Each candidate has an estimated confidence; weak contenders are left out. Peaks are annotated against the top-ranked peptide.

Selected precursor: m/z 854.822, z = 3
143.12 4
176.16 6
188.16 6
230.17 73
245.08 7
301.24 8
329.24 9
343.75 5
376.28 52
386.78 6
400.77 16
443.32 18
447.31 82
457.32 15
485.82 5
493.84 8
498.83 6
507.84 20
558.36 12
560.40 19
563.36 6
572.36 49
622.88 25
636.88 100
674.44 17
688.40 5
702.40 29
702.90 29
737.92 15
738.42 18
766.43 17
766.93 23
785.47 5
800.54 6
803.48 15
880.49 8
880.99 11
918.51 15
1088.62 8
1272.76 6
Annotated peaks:
y1: 376.28
y2: 447.31
y3: 560.40
y4: 674.44
y5: 803.48
y6: 918.51
y8: 1088.62
b1: 329.24
b2^2+: 343.75
b3: 800.54
b3^2+: 400.77
b4^2+: 457.32
b5^2+: 507.84
b6^2+: 572.36
b7: 1272.76
b7^2+: 636.88
b8^2+: 702.40
b9^2+: 737.92
b10^2+: 766.43
b12^2+: 880.49
y5-H2O: 785.47
b5-H2O^2+: 498.83
b6-H2O^2+: 563.36
a1: 301.24
int. DE: 245.08
tag ion: 230.17
b8^2+ isotope: 702.90
b9^2+ isotope: 738.42
b10^2+ isotope: 766.93
b12^2+ isotope: 880.99
Call: [TMT6plex]-VK[TMT6plex]NLTEEMAGLDENIAK[TMT6plex] [high, 99%]
Mods: a TMT 6/10/11-plex tag on the N-terminus, a TMT 6/10/11-plex tag on K2 and a TMT 6/10/11-plex tag on K17
Formula: C103[13C]12H195N24[15N]3O35S
Calculated monoisotopic mass: 2561.4343 Da
Explained intensity: 88%
Backbone bonds with an ion: 16 of 16
Precursor neutral mass: 2561.444 Da

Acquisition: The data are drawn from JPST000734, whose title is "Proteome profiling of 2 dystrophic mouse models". Organism(s): Mus musculus. Conditions of this sample: strain: C57BL/6 background; material: tibialis anterior muscle; health: mixed: healthy and Duchenne muscular dystrophy models; time: 80 weeks of age; multiplexed genotypes: wild type, mdx, mdx52 (3 mice each); fraction: IEF fraction 48. The digest was prepared with trypsin. Instrument used: Q Exactive. Fragmentation used: HCD.